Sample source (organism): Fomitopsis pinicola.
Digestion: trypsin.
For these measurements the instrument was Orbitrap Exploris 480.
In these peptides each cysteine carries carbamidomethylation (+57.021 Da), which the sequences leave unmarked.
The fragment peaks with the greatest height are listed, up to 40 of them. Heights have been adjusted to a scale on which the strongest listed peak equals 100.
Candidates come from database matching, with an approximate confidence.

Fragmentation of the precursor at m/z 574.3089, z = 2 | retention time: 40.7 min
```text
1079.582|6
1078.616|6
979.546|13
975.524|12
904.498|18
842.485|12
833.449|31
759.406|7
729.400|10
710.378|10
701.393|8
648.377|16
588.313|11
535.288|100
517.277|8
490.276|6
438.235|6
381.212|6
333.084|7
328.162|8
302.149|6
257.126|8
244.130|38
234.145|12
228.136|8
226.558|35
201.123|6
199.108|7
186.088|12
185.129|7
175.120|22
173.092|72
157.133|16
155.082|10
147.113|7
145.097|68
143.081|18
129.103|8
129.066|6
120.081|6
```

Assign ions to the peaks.
imm. F at 120.081, internal AG at 129.066, y1-H2O at 129.103, internal AA at 143.081, a2 at 145.097, y1 at 147.113, b2-H2O at 155.082, b2 at 173.092, internal GQ at 186.088, y2 at 234.145, b3 at 244.130, internal AGQ at 257.126, internal PGF at 302.149, internal AAGQ at 328.162, y3 at 381.212, y4 at 438.235, y5-H2O at 517.277, y5 at 535.288, y6 at 648.377, b8 at 710.378, y7-NH3 at 759.406, y8 at 833.449, y9 at 904.498, y10 at 975.524

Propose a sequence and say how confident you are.
TAAAGQIPGFSK
Chance of being right: 99%
Looks chimeric with: IADGPDAVHIQQIGQR, charge 3, m/z 573.30; its peaks: y1 at 175.120, b2 at 185.129, y6 at 729.400, y7 at 842.485, y8 at 979.546, y9 at 1078.616